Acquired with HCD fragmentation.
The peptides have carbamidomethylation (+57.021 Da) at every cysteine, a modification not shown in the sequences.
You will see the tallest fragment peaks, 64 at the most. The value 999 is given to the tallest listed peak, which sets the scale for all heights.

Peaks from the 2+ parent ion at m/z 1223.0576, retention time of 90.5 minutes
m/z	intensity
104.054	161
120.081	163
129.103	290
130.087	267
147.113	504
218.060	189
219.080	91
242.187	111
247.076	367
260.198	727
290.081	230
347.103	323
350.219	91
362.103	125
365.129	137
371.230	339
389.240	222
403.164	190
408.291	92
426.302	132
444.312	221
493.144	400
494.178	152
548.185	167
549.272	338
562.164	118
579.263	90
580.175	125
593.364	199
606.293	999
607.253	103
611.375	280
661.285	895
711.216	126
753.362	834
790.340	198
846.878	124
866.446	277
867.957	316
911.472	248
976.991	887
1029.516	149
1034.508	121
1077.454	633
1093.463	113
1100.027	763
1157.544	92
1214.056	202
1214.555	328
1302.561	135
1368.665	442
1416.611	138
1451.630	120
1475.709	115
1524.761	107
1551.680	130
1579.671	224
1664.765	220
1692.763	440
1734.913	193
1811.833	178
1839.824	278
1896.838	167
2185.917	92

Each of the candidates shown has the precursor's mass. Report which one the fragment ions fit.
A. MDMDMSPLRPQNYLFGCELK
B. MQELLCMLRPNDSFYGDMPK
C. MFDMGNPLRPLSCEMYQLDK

A, namely MDMDMSPLRPQNYLFGCELK. Compare the matched b and y ions: 31 for A, 2 for B and 2 for C.

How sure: 99%
Interpreted peaks: 606.293 (y5), 976.991 (y16++), 753.362 (y6), 1100.027 (y18++), 260.198 (y2), 1077.454 (b9), 147.113 (y1), 1368.665 (y11), 1692.763 (b14), 493.144 (b4), 247.076 (b2), 371.230 (y3-H2O), 549.272 (y4), 1214.555 (prec-NH3++), 347.103 (internal-GCE), 867.957 (y14++), 129.103 (y1-H2O), 1839.824 (b15), 866.446 (y7), 130.087 (y1-NH3), 911.472 (y15++), 290.081 (internal-CE), 1579.671 (b13), 389.240 (y3), 1664.765 (a14), 1214.056 (prec-H2O++), 790.340 (b13++), 1734.913 (y14), 403.164 (internal-CEL), 218.060 (internal-GC), 1811.833 (a15), 1896.838 (b16), 120.081 (immonium F), 104.054 (immonium M), 1029.516 (y8), 1416.611 (b12), 365.129 (internal-FGC), 1302.561 (b11), 1551.680 (a13), 711.216 (b6), 362.103 (internal-DMD), 846.878 (b14++), 1034.508 (y17++), 1093.463 (b18++), 242.187 (y2-H2O), 1524.761 (y12), 1157.544 (y19++), 2185.917 (b18), 219.080 (a2)